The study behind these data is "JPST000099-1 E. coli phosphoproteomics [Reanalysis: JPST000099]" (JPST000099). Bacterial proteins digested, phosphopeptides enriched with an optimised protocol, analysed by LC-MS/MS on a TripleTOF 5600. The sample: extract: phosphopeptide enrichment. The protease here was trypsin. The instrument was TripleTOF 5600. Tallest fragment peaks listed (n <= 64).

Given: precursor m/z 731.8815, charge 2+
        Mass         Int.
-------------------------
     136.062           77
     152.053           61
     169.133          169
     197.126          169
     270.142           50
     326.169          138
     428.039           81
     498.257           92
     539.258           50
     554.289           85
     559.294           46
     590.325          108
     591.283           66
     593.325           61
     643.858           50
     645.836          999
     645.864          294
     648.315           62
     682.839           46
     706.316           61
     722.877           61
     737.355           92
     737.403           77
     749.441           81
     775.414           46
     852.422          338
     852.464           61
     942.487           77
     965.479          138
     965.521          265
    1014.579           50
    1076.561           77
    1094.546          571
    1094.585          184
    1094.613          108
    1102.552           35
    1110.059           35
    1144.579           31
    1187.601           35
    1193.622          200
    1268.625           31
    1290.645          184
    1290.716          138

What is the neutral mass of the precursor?
1461.748 Da, found by subtracting 1.00728 from the m/z and multiplying the difference by 2.

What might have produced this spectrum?
1. ATPVELDFSQVEK (99%)

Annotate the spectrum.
{"b3": 270.142, "b5": 498.257, "y9-17^2": 539.258, "internal-PVELD": 554.289, "y5": 590.325, "b6-18": 593.325, "y11^2": 645.836, "precursor-18^2": 722.877, "y7": 852.422, "y8": 965.479, "y9": 1094.546, "b11": 1187.601, "y10": 1193.622, "y11": 1290.645}

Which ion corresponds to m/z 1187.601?
The ion b11 accounts for m/z 1187.601: the first 11 residues (ATPVELDFSQV), charge 1+.

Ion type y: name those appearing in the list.
y5, y7, y8, y9, y10 and y11.